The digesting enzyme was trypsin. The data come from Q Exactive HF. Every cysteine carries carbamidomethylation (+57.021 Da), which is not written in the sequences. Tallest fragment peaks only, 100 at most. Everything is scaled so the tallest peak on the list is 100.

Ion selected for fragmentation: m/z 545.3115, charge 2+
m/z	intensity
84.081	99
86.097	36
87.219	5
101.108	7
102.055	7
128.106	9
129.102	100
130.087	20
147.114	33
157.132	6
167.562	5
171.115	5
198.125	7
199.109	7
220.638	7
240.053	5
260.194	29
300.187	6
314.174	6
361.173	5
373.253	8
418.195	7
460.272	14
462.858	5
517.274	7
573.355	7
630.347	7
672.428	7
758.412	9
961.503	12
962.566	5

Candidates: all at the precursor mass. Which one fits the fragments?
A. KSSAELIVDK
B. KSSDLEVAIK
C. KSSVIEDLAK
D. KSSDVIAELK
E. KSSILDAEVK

Answer: D
Number of matched b and y ions: 2 for A, 5 for B, 2 for C, 8 for D and 2 for E.

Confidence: 99%
Annotation: 84.08 immonium K-NH3, 86.10 immonium L/I, 101.11 a1+, 102.06 immonium E, 129.10 y1-H2O+, 130.09 y1-NH3+, 147.11 y1+, 198.13 b2-H2O+, 199.11 b2-NH3+, 260.19 y2+, 418.20 b4+, 460.27 y4+, 573.36 y5+, 630.35 b6+, 672.43 y6+, 961.50 y9+